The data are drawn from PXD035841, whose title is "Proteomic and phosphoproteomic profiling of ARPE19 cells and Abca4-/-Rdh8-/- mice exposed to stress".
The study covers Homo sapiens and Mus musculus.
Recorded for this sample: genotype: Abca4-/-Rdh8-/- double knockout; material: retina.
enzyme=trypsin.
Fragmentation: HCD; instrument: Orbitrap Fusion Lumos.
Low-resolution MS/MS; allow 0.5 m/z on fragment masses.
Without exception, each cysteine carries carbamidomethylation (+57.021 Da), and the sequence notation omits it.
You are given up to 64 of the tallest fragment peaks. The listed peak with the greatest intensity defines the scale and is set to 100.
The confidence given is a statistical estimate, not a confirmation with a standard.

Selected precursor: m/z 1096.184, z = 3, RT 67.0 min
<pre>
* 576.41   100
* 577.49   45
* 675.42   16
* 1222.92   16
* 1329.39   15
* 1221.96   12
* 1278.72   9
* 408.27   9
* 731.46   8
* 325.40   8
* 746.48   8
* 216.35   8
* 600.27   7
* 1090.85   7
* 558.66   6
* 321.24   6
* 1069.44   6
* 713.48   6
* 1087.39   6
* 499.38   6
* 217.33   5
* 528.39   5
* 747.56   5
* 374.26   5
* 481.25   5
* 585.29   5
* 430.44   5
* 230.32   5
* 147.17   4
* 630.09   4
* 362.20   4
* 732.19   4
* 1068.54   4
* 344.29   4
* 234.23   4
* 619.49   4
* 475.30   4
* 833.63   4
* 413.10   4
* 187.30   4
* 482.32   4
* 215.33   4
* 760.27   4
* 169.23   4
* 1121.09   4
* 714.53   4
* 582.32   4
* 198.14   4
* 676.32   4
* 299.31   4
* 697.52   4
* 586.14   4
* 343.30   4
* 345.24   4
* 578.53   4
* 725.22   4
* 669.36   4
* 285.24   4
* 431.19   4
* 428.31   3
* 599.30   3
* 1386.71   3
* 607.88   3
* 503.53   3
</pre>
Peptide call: ITQSSLTICFPEYTGAN(+0.98)KYDEAASYIQSK [more likely than not]
Precursor neutral mass: 3285.530 Da
Fragment ions: y_1 147.17 | b_2 215.33 | y_2 234.23 | b_3-H2O 325.40 | b_3 343.30 | y_3-H2O 344.29 | y_3 362.20 | y_4 475.30 | b_10++ 576.41 | b_7-H2O 713.48 | b_7 731.46 | y_19++ 1068.54 | y_21++ 1221.96 | y_22++ 1278.72 | y_23++ 1329.39